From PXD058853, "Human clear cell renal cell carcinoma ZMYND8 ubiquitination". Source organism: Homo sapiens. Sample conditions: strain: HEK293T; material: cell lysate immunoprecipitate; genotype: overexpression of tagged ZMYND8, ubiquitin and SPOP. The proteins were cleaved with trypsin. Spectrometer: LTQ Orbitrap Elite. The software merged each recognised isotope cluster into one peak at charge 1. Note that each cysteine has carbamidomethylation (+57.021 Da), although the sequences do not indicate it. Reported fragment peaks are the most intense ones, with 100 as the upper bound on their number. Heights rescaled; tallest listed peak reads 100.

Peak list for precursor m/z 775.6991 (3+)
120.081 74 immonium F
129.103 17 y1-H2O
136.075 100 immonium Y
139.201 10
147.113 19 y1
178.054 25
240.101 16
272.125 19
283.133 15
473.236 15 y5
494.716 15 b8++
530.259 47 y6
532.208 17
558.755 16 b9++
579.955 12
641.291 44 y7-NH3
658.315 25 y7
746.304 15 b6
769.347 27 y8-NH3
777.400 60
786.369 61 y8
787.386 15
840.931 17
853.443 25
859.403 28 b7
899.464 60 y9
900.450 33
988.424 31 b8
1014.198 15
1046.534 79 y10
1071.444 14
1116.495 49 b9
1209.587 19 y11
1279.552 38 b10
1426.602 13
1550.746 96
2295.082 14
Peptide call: KIDCDNLEQYFIQQGGGPDK [99%]
Modifications: only the fixed ones | Formula: C100H153N27O35S | Mass error: +0.5 ppm | Explained intensity: 65% | Bond coverage: 11 of 19 | Source protein: ATP-dependent RNA helicase DDX1 (DDX1, Q92499) | Organism: Homo sapiens | Order not fixed by the main ion series: K1-N6, G16-D19